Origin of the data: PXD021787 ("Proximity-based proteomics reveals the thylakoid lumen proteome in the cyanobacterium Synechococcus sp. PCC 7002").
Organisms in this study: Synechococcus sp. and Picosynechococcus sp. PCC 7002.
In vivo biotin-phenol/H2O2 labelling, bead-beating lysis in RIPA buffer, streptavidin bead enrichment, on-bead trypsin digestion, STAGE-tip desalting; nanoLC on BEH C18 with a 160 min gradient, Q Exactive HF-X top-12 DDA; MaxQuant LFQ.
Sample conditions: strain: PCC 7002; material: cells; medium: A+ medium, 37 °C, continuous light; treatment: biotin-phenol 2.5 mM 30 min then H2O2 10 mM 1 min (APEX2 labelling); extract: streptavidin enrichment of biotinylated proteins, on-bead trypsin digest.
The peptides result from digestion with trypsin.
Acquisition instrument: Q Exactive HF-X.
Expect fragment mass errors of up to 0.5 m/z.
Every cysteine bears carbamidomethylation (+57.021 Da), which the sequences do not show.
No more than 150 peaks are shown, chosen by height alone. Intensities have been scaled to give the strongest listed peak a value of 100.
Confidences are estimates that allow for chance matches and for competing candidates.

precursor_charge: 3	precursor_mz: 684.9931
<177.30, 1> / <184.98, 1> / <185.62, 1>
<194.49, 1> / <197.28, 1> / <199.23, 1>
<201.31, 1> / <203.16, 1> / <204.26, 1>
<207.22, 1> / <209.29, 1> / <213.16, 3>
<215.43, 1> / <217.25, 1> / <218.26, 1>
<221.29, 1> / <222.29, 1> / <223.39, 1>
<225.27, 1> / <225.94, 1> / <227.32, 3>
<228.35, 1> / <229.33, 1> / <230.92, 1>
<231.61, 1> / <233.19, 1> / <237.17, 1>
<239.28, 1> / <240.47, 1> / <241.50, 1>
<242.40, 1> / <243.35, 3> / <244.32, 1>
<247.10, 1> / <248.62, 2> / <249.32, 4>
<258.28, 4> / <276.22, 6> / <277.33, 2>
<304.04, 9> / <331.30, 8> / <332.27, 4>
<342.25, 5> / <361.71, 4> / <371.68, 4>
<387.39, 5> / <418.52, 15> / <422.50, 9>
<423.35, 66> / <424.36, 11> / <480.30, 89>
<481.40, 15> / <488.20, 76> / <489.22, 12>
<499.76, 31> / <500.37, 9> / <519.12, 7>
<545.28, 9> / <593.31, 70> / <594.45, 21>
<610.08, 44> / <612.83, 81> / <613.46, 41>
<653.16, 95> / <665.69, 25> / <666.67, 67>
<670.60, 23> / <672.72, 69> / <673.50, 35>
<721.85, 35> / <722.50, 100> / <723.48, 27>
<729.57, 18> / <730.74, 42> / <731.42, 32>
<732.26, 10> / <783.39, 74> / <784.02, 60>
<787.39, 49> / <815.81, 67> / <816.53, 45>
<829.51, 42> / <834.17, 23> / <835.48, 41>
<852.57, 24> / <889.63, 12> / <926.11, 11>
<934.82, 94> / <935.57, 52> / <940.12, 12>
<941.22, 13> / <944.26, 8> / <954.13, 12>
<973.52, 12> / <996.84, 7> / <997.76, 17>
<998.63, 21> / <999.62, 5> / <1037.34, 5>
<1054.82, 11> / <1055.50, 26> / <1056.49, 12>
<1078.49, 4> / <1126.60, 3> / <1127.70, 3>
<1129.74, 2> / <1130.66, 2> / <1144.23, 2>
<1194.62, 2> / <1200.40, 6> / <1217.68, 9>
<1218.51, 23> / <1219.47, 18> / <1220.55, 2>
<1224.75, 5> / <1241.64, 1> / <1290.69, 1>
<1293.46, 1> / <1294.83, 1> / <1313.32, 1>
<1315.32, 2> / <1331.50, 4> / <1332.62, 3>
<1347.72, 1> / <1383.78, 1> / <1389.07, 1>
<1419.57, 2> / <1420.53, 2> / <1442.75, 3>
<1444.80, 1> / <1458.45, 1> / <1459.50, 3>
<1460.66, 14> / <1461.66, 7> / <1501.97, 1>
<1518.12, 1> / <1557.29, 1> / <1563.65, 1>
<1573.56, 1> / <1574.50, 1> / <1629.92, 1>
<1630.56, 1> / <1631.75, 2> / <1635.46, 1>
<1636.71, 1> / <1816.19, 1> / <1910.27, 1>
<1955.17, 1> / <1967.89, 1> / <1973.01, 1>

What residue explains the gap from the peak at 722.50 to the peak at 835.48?
The gap comes to 112.98. The residue that fits is leucine or isoleucine (L/I), residue mass 113.08.

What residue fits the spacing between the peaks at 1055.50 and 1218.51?
Difference 163.01, in line with tyrosine (Y) (residue mass 163.06).

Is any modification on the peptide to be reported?
Modifications to report: none.

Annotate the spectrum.
y2-H2O = 258.28; y2 = 276.22; y6^2 = 361.71; b4 = 387.39; y7^2 = 418.52; y3 = 423.35; y3 M+1 = 424.36; y4 = 480.30; y4 M+1 = 481.40; b5 = 488.20; b5 M+1 = 489.22; y8^2 = 499.76; y5 = 593.31; y5 M+1 = 594.45; b11^2 = 610.08; y10^2 = 612.83; b12^2 = 666.67; b13-H2O^2 = 721.85; y6 = 722.50; y6 M+1 = 723.48; b13^2 = 730.74; y13^2 = 783.39; b14^2 = 787.39; b15^2 = 815.81; b8 = 829.51; y14^2 = 834.17; y7 = 835.48; b16^2 = 889.63; y16-H2O^2 = 926.11; y16^2 = 934.82; b17^2 = 954.13; y8 = 998.63; y8 M+1 = 999.62; b10 = 1055.50; b10 M+1 = 1056.49; y9 = 1127.70; b11 = 1218.51; b11 M+1 = 1219.47; y10 = 1224.75; b12 = 1331.50; b12 M+1 = 1332.62; b13-H2O = 1442.75; b13 = 1460.66; b13 M+1 = 1461.66

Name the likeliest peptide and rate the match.
* AISDTPDEPEYLEIGFEK (confidence 0.99)

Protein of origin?
Argininosuccinate synthase (argG, B1XN65, Picosynechococcus sp.), residues 209 to 226.